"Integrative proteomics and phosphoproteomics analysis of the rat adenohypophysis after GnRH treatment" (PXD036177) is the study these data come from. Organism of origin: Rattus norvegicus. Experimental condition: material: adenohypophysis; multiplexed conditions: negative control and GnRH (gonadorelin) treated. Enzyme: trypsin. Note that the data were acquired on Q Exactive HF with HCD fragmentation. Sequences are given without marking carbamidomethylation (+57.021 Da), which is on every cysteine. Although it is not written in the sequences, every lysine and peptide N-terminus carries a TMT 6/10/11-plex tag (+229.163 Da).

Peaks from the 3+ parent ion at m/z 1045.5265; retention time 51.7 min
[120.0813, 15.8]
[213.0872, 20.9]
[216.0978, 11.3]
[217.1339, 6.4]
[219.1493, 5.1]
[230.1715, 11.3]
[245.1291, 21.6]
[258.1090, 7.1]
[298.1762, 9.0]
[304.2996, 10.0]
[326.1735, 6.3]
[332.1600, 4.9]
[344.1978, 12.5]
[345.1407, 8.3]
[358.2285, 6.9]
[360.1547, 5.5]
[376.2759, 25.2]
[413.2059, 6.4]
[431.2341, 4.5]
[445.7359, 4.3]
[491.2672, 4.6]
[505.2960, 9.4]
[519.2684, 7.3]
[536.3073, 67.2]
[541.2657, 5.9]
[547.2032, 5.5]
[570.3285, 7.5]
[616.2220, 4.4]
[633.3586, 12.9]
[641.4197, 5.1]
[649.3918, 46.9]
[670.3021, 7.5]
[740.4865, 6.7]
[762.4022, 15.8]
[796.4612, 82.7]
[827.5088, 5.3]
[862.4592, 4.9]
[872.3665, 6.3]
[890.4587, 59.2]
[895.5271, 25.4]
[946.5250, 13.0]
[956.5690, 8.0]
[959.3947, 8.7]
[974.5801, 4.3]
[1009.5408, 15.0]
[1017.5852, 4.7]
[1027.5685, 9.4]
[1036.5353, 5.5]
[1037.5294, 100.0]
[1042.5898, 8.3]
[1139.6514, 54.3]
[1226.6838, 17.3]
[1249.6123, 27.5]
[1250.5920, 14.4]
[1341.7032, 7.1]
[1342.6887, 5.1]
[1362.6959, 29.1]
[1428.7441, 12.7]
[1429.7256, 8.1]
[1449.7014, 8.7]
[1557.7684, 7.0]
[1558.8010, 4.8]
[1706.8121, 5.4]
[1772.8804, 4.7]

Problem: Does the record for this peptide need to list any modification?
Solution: No, none.

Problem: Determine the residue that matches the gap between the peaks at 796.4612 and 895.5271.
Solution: The spacing comes out at 99.0659. That corresponds to valine (V), residue mass 99.0684.

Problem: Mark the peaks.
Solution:
1037.5294,b6
796.4612,y4
536.3073,y2
890.4587,b5
1139.6514,y7
649.3918,y3
1362.6959,b9
1249.6123,b8
895.5271,y5
376.2759,y1
245.1291,FP internal
213.0872,PD internal
1226.6838,y8
762.4022,b4
120.0813,F immonium
633.3586,b3
1428.7441,y10
344.1978,PFV internal
230.1715,whole tag
216.0978,SQ internal
505.2960,b2
1042.5898,y6
345.1407,SQE internal
570.3285,y7++
670.3021,PDISQE internal
258.1090,QE internal
1341.7032,y9
1557.7684,y11
358.2285,b1
413.2059,PDIS internal
217.1339,FP-CO internal
326.1735,PDI internal
541.2657,PDISQ internal
360.1547,FPD internal
1706.8121,b12
332.1600,SPF internal
862.4592,a5
1772.8804,y13
491.2672,PFVF internal

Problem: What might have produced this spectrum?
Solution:
#1 QFQEQFPDISQESDSPFVFICK (very high)

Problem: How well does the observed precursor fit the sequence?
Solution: The computed m/z is 1045.5230; the error is therefore +3.3 ppm.

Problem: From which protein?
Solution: Thyroid hormone receptor interactor 4 (Trip4, A0ABK0LWZ7), residues 676 to 697.

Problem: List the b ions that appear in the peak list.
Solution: b1, b2, b3, b4, b5, b6, b8, b9 and b12.